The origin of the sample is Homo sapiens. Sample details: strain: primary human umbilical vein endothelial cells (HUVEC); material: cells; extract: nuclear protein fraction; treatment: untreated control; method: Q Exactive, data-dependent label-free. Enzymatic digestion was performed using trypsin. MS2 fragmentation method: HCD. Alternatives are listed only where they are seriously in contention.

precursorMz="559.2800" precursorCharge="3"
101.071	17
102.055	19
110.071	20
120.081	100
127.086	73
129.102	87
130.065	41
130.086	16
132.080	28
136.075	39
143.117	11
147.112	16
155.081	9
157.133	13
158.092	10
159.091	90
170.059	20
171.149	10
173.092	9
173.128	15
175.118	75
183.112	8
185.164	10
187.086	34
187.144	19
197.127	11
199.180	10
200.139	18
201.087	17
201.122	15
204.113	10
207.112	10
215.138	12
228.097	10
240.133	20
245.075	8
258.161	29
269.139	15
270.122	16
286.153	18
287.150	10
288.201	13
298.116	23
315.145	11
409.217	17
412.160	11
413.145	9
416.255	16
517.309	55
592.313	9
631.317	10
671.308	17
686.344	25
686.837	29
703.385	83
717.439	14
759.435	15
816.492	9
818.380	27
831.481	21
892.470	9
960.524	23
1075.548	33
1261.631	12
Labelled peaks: 101.071 = immonium Q | 102.055 = immonium E | 158.092 = y1-NH3+ | 159.091 = immonium W | 175.118 = y1+ | 258.161 = a2+ | 286.153 = b2+ | 288.201 = y2+ | 416.255 = y3+ | 517.309 = y4+ | 631.317 = y9++ | 686.837 = y10-H2O++ | 703.385 = y5+ | 831.481 = y6+ | 960.524 = y7+ | 1075.548 = y8+ | 1261.631 = y9+
Match: VWQ(+0.98)WDEKWTQLR
How sure: high
Next best: VWQWDEKWTQLR picked at isotope +1 (very low)
Modifications: deamidation on Q3; Monoisotopic mass: 1674.8154 Da; Precursor mass error: +1.6 ppm; Explained intensity: 37%; Bonds covered: 10 of 11; Order not shown by the fragments: V1-W2